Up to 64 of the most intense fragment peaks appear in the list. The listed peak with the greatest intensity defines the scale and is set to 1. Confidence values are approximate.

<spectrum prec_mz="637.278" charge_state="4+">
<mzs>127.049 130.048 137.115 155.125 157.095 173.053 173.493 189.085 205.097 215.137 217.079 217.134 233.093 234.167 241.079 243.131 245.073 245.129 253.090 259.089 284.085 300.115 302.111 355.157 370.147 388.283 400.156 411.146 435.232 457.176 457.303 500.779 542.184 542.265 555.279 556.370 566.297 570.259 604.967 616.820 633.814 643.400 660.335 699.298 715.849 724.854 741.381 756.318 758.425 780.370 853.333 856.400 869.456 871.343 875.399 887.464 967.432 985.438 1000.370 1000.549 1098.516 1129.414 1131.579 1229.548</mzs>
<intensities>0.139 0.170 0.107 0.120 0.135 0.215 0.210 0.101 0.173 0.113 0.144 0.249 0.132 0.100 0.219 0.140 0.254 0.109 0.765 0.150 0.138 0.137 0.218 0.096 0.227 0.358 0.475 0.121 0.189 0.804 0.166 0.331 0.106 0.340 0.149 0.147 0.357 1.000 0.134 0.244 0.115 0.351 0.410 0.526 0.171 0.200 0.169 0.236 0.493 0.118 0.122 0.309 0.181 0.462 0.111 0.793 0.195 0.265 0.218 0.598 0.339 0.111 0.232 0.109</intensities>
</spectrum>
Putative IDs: {"DHFGLEGDEESTMLEDSVS[Phospho]PK[Label:13C(6)15N(2)]K[Label:13C(6)15N(2)]": "99%"}
Modified residues: phosphorylation on S19, a heavy SILAC label on K21 and a heavy SILAC label on K22; Elemental formula: C91[13C]12H161N22[15N]4O44PS; Theoretical neutral mass: 2545.0902 Da; From protein: Talin-1 (TLN1, Q9Y490); Residues: 407-428; Taxon: Homo sapiens; Neutral mass: 2545.083 Da; Order not fixed by the main ion series: D1-H2, S11-T12, S17-V18, P20-K21
Peak annotations: 127.049 b2++, 137.115 y1-H2O, 155.125 y1, 173.053 internal GD, 189.085 internal ST, 205.097 internal FG, 215.137 internal LE-CO, 217.079 internal ES, 217.134 internal ML-CO, 233.093 internal TM, 234.167 internal PK[Label:13C(6)15N(2)], 241.079 internal EE-H2O, 243.131 internal LE, 245.073 internal DE, 245.129 internal ML, 253.090 b2, 259.089 internal EE, 388.283 y3, 400.156 b3, 457.176 b4, 457.303 y4-H3PO4, 500.779 y9-H3PO4++, 542.265 a5, 555.279 y4, 556.370 y5-H3PO4, 566.297 y10-H3PO4++, 570.259 b5, 616.820 y11-H3PO4++, 643.400 y6-H3PO4, 660.335 y12-H3PO4++, 699.298 b6, 724.854 y13-H3PO4++, 741.381 y6, 756.318 b7, 758.425 y7-H3PO4, 853.333 b8-H2O, 856.400 y7, 871.343 b8, 875.399 y16-H3PO4++, 887.464 y8-H3PO4, 967.432 y8-H2O, 985.438 y8, 1000.549 y9-H3PO4, 1098.516 y9, 1129.414 b10, 1131.579 y10-H3PO4, 1229.548 y10

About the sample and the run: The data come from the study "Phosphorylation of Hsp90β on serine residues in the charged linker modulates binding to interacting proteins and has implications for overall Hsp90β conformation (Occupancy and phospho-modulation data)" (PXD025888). Species of origin: Homo sapiens. Which instrument? Orbitrap Fusion.